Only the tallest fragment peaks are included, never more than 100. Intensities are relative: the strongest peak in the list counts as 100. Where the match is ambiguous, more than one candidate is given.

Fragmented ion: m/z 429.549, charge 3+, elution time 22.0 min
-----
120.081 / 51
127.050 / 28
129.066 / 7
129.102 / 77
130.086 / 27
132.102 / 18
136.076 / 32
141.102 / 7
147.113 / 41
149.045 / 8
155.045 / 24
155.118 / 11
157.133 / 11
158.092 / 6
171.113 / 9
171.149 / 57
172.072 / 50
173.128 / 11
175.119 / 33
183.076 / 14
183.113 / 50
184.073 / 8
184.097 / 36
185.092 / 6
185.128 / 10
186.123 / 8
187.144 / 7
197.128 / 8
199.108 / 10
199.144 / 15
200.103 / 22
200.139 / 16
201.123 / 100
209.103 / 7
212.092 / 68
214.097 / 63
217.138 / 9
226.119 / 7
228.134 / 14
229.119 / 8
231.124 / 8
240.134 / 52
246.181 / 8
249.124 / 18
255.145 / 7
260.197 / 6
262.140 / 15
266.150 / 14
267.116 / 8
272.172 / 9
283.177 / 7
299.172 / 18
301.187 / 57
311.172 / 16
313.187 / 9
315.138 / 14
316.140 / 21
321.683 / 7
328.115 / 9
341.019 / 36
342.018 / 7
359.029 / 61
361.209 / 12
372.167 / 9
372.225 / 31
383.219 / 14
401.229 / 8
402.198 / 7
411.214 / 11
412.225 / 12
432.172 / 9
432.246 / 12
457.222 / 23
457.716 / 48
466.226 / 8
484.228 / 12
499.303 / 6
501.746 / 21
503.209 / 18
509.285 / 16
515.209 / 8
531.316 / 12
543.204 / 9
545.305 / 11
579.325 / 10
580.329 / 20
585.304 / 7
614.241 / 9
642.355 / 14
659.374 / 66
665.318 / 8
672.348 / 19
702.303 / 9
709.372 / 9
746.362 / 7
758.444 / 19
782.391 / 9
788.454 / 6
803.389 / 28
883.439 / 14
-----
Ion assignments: {"y1-H2O": 129.102, "y1-NH3": 130.086, "imm. Y": 136.076, "y1": 147.113, "b2-NH3": 155.045, "b2": 172.072, "y2-H2O": 186.123, "int APG": 226.119, "y5 2+": 255.145, "y3-H2O": 283.177, "int NIA": 299.172, "y3": 301.187, "int YHA": 372.167, "y4": 372.225, "y7 2+": 402.198, "int MYH": 432.172, "y8-NH3 2+": 457.716, "y8 2+": 466.226, "y9 2+": 501.746, "int MYHA": 503.209, "y5": 509.285, "y6": 672.348, "y7": 803.389}
Proposed sequence: GNIAQMYHAPGK, probability 99%
Molecular formula: C56H87N17O16S
Theoretical neutral mass: 1285.6237 Da
Intensity explained: 29%
Backbone bonds with an ion: 9 of 11
Protein: Periodic tryptophan protein 2 homolog (PWP2, Q15269)
Position in protein: 116-127
Taxon: Homo sapiens
Measured neutral mass: 1285.625 Da
Order not fixed by the main ion series: G1-N2, P10-G11
Another precursor seems to contribute: VVNLAVDK, charge 2, m/z 429.26; its peaks: b2 199.144, y2 262.140, b3 313.187, y3 361.209, y4 432.246, y6 659.374, y7 758.444

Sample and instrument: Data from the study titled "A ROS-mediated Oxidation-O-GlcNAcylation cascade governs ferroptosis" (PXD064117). The biological material was derived from Homo sapiens. Sample conditions: material: gel band of OGT protein; extract: SDS-PAGE in-gel trypsin digest. Digestion enzyme: trypsin. Tandem mass spectra were obtained on Orbitrap Fusion Lumos by means of HCD fragmentation.